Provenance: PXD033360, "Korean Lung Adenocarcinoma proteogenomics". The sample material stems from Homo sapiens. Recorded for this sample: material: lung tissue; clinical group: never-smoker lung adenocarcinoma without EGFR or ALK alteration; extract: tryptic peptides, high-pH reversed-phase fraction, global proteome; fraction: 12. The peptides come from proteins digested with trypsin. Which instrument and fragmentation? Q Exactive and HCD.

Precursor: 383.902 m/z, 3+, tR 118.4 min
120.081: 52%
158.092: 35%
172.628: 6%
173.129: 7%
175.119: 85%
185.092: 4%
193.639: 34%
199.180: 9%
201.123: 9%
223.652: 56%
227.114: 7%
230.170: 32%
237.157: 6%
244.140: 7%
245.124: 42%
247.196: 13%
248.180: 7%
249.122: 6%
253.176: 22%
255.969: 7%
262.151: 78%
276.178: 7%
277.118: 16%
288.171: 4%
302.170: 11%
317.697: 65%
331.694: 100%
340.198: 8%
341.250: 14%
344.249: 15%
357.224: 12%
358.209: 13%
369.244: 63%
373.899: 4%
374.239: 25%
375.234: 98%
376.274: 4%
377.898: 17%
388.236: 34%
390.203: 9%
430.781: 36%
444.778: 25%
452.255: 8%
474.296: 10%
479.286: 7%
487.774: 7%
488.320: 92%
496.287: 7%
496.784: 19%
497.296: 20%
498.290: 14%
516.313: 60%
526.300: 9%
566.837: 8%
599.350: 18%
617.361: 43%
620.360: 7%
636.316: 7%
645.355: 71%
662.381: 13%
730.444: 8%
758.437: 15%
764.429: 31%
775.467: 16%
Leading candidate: [TMT6plex]-RFELLSR (prob. 99%)
Calculated monoisotopic mass: 1148.6869 Da
Matched intensity: 67%
From protein: EH domain-binding protein 1-like protein 1 (EHBP1L1, Q8N3D4)
Residues the ladder does not order: none
Annotated peaks:
120.081  Imm-F
158.092  y1-17
173.129  internal LS-28
175.119  y1
193.639  b1^2
201.123  internal LS
230.170  intact tag
244.140  y2-18
245.124  y2-17
249.122  internal FE-28
262.151  y2
277.118  internal FE
331.694  b3^2
357.224  y3-18
358.209  y3-17
375.234  y3
377.898  precursor-18^3
388.236  b4^2
390.203  internal FEL
444.778  b5^2
479.286  b6-18^2
488.320  y4
516.313  b2-17
599.350  y5-18
617.361  y5
645.355  b3-17
662.381  b3
758.437  b4-17
764.429  y6
775.467  b4